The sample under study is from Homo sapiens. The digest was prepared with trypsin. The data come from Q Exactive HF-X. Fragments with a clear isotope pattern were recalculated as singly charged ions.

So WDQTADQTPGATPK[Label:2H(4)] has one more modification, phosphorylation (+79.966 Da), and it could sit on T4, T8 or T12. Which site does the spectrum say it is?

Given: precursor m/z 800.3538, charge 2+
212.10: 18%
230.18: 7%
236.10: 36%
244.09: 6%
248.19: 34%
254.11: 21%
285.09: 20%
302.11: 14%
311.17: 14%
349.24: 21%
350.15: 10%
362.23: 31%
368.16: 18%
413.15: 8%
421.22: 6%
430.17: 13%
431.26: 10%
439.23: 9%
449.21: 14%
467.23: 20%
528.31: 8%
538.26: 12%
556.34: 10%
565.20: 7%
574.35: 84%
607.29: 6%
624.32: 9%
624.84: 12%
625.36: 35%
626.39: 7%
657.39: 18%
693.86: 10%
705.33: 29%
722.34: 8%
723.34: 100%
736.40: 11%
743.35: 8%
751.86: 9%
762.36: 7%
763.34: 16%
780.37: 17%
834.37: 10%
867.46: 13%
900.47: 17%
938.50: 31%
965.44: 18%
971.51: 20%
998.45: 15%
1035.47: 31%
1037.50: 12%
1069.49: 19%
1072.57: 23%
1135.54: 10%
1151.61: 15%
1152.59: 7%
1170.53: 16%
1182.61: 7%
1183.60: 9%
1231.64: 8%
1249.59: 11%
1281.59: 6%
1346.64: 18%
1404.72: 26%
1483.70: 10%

The modification is located at T8, i.e. WDQTADQT[Phospho]PGATPK[Label:2H(4)]. Supporting ion data: y9 at 998.45 and y10 at 1069.49. Fit: T8, not T4. The evidence from y3 at 349.24 and y6 at 574.35 fits T8 and not T12.

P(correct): 99%
Identified fragments:
230.18	y2-18
248.19	y2
302.11	b2
349.24	y3
413.15	b3-17
430.17	b3
556.34	y6-18
574.35	y6
657.39	y7-98
900.47	y9-98
971.51	y10-98
998.45	y9
1069.49	y10
1072.57	y11-98
1170.53	y11